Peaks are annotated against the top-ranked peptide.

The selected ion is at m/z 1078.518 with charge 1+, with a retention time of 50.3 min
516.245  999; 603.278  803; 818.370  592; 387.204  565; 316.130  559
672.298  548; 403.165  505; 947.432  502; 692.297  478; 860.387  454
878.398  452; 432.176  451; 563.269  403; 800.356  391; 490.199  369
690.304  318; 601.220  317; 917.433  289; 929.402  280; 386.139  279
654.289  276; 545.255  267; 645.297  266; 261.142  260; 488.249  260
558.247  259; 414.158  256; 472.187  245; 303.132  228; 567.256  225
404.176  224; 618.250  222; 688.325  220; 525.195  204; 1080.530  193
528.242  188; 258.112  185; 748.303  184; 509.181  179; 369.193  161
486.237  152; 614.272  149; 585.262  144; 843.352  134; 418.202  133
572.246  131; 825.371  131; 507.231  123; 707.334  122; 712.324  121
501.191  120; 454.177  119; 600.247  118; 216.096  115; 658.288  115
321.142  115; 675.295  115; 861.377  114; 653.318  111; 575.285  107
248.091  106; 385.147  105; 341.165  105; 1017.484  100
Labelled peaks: [(261.142, "y2"), (563.269, "y5"), (692.297, "y6"), (878.398, "y7"), (387.204, "b3"), (516.245, "b4"), (603.278, "b5"), (690.304, "b6"), (818.370, "b7"), (947.432, "b8"), (545.255, "y5-18"), (675.295, "y6-17"), (860.387, "y7-18"), (861.377, "y7-17"), (585.262, "b5-18"), (672.298, "b6-18"), (800.356, "b7-18"), (929.402, "b8-18"), (488.249, "a4"), (575.285, "a5"), (216.096, "internal-SQ"), (258.112, "internal-QE"), (303.132, "internal-SSQ"), (316.130, "internal-WE"), (385.147, "internal-WES-18"), (403.165, "internal-WES"), (432.176, "internal-ESSQ"), (490.199, "internal-WESS")]
Top hit: SLWESSQEL [0.99]
Molecular formula: C47H71N11O18; Intensity explained: 62%; Backbone bonds with an ion: 7 of 8; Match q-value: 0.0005; Protein's organism: Homo sapiens; Precursor neutral mass: 1077.511 Da

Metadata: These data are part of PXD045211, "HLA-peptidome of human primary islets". Sample from Homo sapiens. Sample conditions: material: pancreatic islets; clinical group: non-diabetic donor; treatment: none (untreated); extract: HLA class I-bound peptides (W6/32 immunoprecipitation). Undigested sample; no protease applied. Instrument for these spectra: timsTOF SCP.